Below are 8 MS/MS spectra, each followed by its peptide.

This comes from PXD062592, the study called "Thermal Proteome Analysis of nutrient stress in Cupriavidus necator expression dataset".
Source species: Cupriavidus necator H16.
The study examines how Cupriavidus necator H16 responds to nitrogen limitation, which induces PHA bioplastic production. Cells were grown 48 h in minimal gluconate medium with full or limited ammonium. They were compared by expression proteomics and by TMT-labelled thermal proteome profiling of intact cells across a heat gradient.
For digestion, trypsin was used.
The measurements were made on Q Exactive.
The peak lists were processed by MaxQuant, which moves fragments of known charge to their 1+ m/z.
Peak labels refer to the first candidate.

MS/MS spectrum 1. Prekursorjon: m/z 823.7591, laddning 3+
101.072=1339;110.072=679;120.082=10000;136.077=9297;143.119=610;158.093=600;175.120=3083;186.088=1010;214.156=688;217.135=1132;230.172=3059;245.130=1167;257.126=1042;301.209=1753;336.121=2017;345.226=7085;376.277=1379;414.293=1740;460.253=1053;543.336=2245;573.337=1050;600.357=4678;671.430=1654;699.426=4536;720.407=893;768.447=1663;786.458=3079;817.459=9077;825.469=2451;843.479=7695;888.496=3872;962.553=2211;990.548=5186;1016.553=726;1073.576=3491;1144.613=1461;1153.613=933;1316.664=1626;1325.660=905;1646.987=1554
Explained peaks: 101.07 (imm. Q), 120.08 (imm. F), 136.08 (imm. Y), 158.09 (y1-NH3), 175.12 (y1), 186.09 (int. GQ), 217.14 (int. PF-CO), 230.17 (intact tag), 245.13 (int. PF), 257.13 (int. AGQ), 301.21 (b1), 336.12 (int. YGD), 345.23 (y3), 414.29 (b2), 460.25 (y4), 543.34 (b3), 573.34 (y5), 600.36 (b4), 671.43 (a5), 699.43 (b5), 720.41 (y6), 768.45 (b6-H2O), 786.46 (b6), 817.46 (y7), 825.47 (b7-H2O), 843.48 (b7), 888.50 (y8), 962.55 (a8), 990.55 (b8), 1016.55 (y9), 1073.58 (y10), 1144.61 (y11), 1153.61 (b9), 1316.66 (y13), 1325.66 (b11)
Likeliest peptide: [+229.1629]-AIEGVSGFYGDAGQAPFLDGLR [99%]
PTMs: a TMT 6/10/11-plex tag on the N-terminus | Theoretical neutral mass: 2468.2539 Da | Observed mass: 2468.255 Da

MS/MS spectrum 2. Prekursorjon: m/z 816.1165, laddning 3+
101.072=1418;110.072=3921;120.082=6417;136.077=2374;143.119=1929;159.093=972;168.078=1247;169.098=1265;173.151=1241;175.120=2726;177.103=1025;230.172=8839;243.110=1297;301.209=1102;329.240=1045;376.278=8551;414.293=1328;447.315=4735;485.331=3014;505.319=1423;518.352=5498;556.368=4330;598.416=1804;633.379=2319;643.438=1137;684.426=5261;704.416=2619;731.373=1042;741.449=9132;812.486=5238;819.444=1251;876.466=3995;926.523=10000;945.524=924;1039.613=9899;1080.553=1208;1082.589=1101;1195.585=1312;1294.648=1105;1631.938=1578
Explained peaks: 101.07 (imm. Q), 120.08 (imm. F), 230.17 (intact tag), 243.11 (int. GAN), 301.21 (b1), 376.28 (y1), 414.29 (b2), 447.32 (y2), 485.33 (b3), 518.35 (y3), 556.37 (b4), 633.38 (y4), 684.43 (b5), 704.42 (y5), 741.45 (b6), 812.49 (b7), 819.44 (y6), 876.47 (y7), 926.52 (b8), 1039.61 (b9), 1080.55 (y9)
Likeliest peptide: [+229.1629]-ALAAQGANIIVNGFGDADAAK[+229.1629] picked at isotope +1 [90%]
PTMs: a TMT 6/10/11-plex tag on the N-terminus and a TMT 6/10/11-plex tag on K21 | Theoretical neutral mass: 2444.3429 Da | Observed mass: 2445.328 Da (M+1 peak)

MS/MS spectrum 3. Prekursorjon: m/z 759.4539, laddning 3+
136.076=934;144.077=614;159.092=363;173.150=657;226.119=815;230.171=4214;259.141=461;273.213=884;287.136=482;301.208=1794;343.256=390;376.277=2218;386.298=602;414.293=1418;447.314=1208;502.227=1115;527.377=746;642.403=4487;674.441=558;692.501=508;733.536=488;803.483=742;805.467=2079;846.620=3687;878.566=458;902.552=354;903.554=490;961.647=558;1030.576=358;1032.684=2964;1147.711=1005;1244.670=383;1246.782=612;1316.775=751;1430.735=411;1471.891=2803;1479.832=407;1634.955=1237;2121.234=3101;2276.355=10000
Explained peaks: 136.08 (imm. Y), 226.12 (int. PQ), 230.17 (intact tag), 273.21 (a1), 301.21 (b1), 376.28 (y1), 386.30 (a2), 414.29 (b2), 527.38 (b3), 642.40 (b4), 733.54 (y2), 805.47 (b5), 846.62 (y3), 961.65 (y4), 1030.58 (b7), 1032.68 (y5), 1147.71 (y6), 1244.67 (b9), 1246.78 (y7), 1430.74 (b11), 1471.89 (y9), 1634.96 (y10), 2276.36 (precursor)
Likeliest peptide: [+229.1629]-AILDYPQVDADLK[+229.1629]K[+229.1629] [99%]
PTMs: a TMT 6/10/11-plex tag on the N-terminus, a TMT 6/10/11-plex tag on K13 and a TMT 6/10/11-plex tag on K14 | Theoretical neutral mass: 2275.3396 Da | Observed mass: 2275.340 Da

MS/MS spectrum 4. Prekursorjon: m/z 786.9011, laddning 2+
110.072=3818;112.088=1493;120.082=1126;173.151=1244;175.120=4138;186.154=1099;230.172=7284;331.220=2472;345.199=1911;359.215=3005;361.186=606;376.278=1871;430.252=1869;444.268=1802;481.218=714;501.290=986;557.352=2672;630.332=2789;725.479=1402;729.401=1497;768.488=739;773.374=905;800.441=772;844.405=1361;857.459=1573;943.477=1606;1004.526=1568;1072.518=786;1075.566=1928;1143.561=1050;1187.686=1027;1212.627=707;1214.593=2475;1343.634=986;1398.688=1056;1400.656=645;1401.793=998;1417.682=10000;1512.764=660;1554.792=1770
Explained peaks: 110.07 (imm. H), 112.09 (imm. R-NH3), 120.08 (imm. F), 175.12 (y1), 230.17 (intact tag), 331.22 (a1), 359.22 (b1), 361.19 (y3), 430.25 (b2), 481.22 (y4-NH3), 501.29 (b3), 630.33 (b4), 729.40 (b5), 773.37 (y7), 800.44 (b6), 844.41 (y8), 857.46 (b7), 943.48 (y9), 1004.53 (b8), 1072.52 (y10), 1075.57 (b9), 1143.56 (y11), 1212.63 (b10), 1214.59 (y12), 1398.69 (b12)
Likeliest peptide: [+229.1629]-EAAEVAGFAHGER [99%]
PTMs: a TMT 6/10/11-plex tag on the N-terminus | Theoretical neutral mass: 1571.7895 Da | Observed mass: 1571.788 Da

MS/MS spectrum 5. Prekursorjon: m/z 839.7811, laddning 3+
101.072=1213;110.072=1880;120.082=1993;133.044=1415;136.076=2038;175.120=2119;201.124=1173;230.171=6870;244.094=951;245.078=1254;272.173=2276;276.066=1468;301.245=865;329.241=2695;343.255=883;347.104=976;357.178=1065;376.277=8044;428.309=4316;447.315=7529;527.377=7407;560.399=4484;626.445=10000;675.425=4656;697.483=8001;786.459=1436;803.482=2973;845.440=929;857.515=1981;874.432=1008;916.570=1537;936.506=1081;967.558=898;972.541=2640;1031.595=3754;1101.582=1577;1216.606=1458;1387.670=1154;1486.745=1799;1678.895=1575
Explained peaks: 101.07 (imm. Q), 133.04 (imm. C(cam)), 230.17 (intact tag), 244.09 (int. QD), 245.08 (int. DE), 276.07 (int. C[+57.0215]D), 301.25 (a1), 329.24 (b1), 347.10 (int. AC[+57.0215]D), 357.18 (int. DLQ), 376.28 (y1), 428.31 (b2), 447.32 (y2), 527.38 (b3), 560.40 (y3), 626.45 (b4), 675.43 (y4), 697.48 (b5), 786.46 (y5-NH3), 803.48 (y5), 857.52 (b6), 916.57 (y6), 972.54 (b7), 1031.60 (y7), 1101.58 (b8), 1216.61 (b9), 1387.67 (b11), 1486.75 (b12)
Likeliest peptide: [+229.1629]-VVVVAC[+57.0215]DEDGNVDLQDLAK[+229.1629] [99%]
PTMs: a TMT 6/10/11-plex tag on the N-terminus, carbamidomethylation on C6 and a TMT 6/10/11-plex tag on K19 | Theoretical neutral mass: 2516.3198 Da | Observed mass: 2516.321 Da

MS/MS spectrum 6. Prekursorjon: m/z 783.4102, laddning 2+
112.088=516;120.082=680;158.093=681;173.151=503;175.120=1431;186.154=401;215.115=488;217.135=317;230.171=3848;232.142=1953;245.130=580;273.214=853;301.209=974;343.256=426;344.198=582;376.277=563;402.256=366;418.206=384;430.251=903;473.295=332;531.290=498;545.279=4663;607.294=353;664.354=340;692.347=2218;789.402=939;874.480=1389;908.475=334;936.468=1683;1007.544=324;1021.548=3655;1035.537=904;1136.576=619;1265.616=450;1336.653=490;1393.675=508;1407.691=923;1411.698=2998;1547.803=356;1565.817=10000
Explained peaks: 112.09 (imm. R-NH3), 120.08 (imm. F), 158.09 (y1-NH3), 175.12 (y1), 215.12 (y2-NH3), 217.14 (int. FP-CO), 230.17 (intact tag), 232.14 (y2), 245.13 (int. FP), 273.21 (a1), 301.21 (b1), 344.20 (int. PFV), 402.26 (a2), 418.21 (y4), 430.25 (b2), 531.29 (y5), 545.28 (b3), 664.35 (a4), 692.35 (b4), 789.40 (b5), 874.48 (y8), 908.48 (a6), 936.47 (b6), 1007.54 (a7), 1021.55 (y9), 1035.54 (b7), 1136.58 (y10), 1265.62 (y11), 1565.82 (precursor)
Likeliest peptide: [+229.1629]-AEDFPFVLGEGR [99%]
PTMs: a TMT 6/10/11-plex tag on the N-terminus | Theoretical neutral mass: 1564.8088 Da | Observed mass: 1564.806 Da

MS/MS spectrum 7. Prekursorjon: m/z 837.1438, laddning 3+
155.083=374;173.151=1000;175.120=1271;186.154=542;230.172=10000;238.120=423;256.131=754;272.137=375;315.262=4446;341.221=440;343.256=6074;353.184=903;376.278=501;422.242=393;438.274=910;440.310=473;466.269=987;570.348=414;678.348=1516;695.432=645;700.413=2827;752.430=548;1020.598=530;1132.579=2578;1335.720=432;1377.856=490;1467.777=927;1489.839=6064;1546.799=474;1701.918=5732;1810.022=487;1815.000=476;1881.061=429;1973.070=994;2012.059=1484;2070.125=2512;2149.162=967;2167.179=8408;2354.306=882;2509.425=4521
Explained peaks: 155.08 (int. PG), 175.12 (y1), 230.17 (intact tag), 238.12 (int. PGT-H2O), 256.13 (int. PGT), 272.14 (y2-NH3), 315.26 (a1), 341.22 (int. VLQ), 343.26 (b1), 353.18 (int. PPGT), 440.31 (b2), 466.27 (int. PPGTI), 570.35 (int. PDK[+229.1629]), 695.43 (b5), 700.41 (y6), 1020.60 (b8), 1132.58 (y10), 1377.86 (b9), 1489.84 (y11), 1701.92 (y13), 1810.02 (b13), 1815.00 (y14), 1881.06 (b14), 1973.07 (y16), 2070.13 (y17), 2149.16 (y18-H2O), 2167.18 (y18), 2509.43 (precursor)
Likeliest peptide: [+229.1629]-LPPGTIPDK[+229.1629]PGYDAVLQNR [99%]
PTMs: a TMT 6/10/11-plex tag on the N-terminus and a TMT 6/10/11-plex tag on K9 | Theoretical neutral mass: 2508.4106 Da | Observed mass: 2508.410 Da

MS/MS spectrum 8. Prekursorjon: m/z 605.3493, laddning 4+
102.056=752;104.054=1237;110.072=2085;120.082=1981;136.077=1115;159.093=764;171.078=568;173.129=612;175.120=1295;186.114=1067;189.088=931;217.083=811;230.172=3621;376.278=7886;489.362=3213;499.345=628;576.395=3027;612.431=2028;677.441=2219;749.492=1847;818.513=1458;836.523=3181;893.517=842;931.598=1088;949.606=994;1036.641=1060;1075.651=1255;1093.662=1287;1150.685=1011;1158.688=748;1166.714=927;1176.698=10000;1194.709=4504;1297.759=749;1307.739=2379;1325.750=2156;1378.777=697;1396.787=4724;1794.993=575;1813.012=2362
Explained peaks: 102.06 (imm. E), 104.05 (imm. M), 110.07 (imm. H), 171.08 (int. TS-H2O), 189.09 (int. TS), 217.08 (int. SE), 230.17 (intact tag), 376.28 (y1), 489.36 (y2), 499.35 (b3), 576.40 (y3), 612.43 (b4), 677.44 (y4), 749.49 (b5), 818.51 (b6-H2O), 836.52 (b6), 893.52 (y6), 931.60 (b7-H2O), 949.61 (b7), 1036.64 (b8), 1075.65 (b9-H2O), 1093.66 (b9), 1166.71 (a10), 1176.70 (b10-H2O), 1194.71 (b10)
Likeliest peptide: [+229.1629]-VGILHSLSGTM[+15.9949]AISETSLK[+229.1629] [99%]
PTMs: a TMT 6/10/11-plex tag on the N-terminus, oxidation on M11 and a TMT 6/10/11-plex tag on K19 | Theoretical neutral mass: 2417.3605 Da | Observed mass: 2417.368 Da